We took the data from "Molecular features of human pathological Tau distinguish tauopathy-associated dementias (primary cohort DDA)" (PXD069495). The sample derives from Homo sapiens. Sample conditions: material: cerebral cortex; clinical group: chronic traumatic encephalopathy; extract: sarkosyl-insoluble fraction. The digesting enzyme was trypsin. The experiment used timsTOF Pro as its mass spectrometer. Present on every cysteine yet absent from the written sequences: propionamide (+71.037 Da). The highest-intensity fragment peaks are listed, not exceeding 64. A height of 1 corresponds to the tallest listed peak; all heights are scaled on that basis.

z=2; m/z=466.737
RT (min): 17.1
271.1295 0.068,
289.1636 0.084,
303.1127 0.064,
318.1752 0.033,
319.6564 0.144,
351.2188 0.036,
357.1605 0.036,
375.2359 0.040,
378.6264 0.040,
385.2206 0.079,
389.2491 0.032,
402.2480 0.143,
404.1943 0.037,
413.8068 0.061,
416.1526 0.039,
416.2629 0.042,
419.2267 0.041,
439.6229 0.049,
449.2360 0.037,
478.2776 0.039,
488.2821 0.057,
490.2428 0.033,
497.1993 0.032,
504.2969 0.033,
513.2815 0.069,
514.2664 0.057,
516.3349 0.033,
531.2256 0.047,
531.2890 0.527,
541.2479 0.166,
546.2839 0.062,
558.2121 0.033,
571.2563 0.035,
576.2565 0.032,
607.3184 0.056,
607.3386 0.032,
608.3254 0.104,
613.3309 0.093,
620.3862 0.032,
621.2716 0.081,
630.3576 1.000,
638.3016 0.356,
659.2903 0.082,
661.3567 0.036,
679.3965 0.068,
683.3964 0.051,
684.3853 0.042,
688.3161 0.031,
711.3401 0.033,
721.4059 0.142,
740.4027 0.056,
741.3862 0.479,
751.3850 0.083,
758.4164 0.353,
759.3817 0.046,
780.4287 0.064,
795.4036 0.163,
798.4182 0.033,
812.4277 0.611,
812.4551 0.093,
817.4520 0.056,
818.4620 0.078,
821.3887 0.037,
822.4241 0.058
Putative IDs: {"CQVELNR": "99%"}
Molecular formula: C37H65N13O13S; Calculated mass: 931.4546 Da; Intensity explained: 45%; Cleavages seen: 5 of 6; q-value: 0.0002; Protein match: Large ribosomal subunit protein bL20m (MRPL20, Q9BYC9); Protein positions: 93-99; Neutral mass: 931.459 Da; Order not fixed by the main ion series: N6-R7
Explained peaks:
271.1295 0.068 = unknown,
289.1636 0.084 = y2,
303.1127 0.064 = b2,
318.1752 0.033 = unknown,
319.6564 0.144 = unknown,
351.2188 0.036 = unknown,
357.1605 0.036 = unknown,
375.2359 0.040 = unknown,
378.6264 0.040 = unknown,
385.2206 0.079 = y3-NH3,
389.2491 0.032 = unknown,
402.2480 0.143 = y3,
404.1943 0.037 = unknown,
413.8068 0.061 = unknown,
416.1526 0.039 = unknown,
416.2629 0.042 = unknown,
419.2267 0.041 = unknown,
439.6229 0.049 = unknown,
449.2360 0.037 = unknown,
478.2776 0.039 = unknown,
488.2821 0.057 = unknown,
490.2428 0.033 = unknown,
497.1993 0.032 = unknown,
504.2969 0.033 = unknown,
513.2815 0.069 = y4-H2O,
514.2664 0.057 = y4-NH3,
516.3349 0.033 = unknown,
531.2256 0.047 = b4,
531.2890 0.527 = y4,
541.2479 0.166 = unknown,
546.2839 0.062 = unknown,
558.2121 0.033 = unknown,
571.2563 0.035 = unknown,
576.2565 0.032 = unknown,
607.3184 0.056 = unknown,
607.3386 0.032 = unknown,
608.3254 0.104 = unknown,
613.3309 0.093 = y5-NH3,
620.3862 0.032 = unknown,
621.2716 0.081 = unknown,
630.3576 1.000 = y5,
638.3016 0.356 = unknown,
659.2903 0.082 = unknown,
661.3567 0.036 = unknown,
679.3965 0.068 = unknown,
683.3964 0.051 = unknown,
684.3853 0.042 = unknown,
688.3161 0.031 = unknown,
711.3401 0.033 = unknown,
721.4059 0.142 = unknown,
740.4027 0.056 = y6-H2O,
741.3862 0.479 = y6-NH3,
751.3850 0.083 = unknown,
758.4164 0.353 = y6,
759.3817 0.046 = unknown,
780.4287 0.064 = unknown,
795.4036 0.163 = unknown,
798.4182 0.033 = unknown,
812.4277 0.611 = unknown,
812.4551 0.093 = unknown,
817.4520 0.056 = unknown,
818.4620 0.078 = unknown,
821.3887 0.037 = unknown,
822.4241 0.058 = unknown